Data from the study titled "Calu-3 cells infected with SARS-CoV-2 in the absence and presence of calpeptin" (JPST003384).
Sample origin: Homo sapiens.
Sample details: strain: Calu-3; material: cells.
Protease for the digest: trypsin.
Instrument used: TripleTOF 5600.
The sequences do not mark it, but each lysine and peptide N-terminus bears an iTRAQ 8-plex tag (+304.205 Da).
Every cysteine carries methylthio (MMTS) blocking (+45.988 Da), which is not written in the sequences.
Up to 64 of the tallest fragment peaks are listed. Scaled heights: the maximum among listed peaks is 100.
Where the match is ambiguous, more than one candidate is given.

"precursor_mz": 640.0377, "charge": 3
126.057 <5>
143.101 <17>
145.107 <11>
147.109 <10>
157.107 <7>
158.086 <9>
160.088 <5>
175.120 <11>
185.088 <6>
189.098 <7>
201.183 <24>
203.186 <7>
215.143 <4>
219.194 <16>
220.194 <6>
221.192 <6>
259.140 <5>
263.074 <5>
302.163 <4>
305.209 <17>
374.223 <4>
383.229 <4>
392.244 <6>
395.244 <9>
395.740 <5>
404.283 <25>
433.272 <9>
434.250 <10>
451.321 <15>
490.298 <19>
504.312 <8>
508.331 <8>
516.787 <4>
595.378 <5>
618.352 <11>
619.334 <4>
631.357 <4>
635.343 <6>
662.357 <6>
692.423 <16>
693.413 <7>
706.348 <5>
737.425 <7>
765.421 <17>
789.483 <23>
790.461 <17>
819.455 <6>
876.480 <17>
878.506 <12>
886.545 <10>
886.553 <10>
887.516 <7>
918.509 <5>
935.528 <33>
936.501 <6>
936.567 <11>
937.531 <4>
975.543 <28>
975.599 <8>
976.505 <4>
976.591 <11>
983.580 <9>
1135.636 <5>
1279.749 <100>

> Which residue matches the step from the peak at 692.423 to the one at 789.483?
The residue matching the gap of 97.060 is proline (P), residue mass 97.053.

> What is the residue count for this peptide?
Its length is 14 residues.

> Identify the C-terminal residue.
K, lysine.

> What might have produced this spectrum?
QAGGFLGPPPPSGK 0.99

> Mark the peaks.
395.244	y5²⁺
433.272	b1
451.321	y1
504.312	b2
508.331	y2
595.378	y3
618.352	b4
692.423	y4
737.425	a5
765.421	b5
789.483	y5
878.506	b6
886.545	y6
918.509	b7-NH3
935.528	b7
983.580	y7

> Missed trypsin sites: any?
None were missed.

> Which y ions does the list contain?
y1, y2, y3, y4, y5, y6 and y7.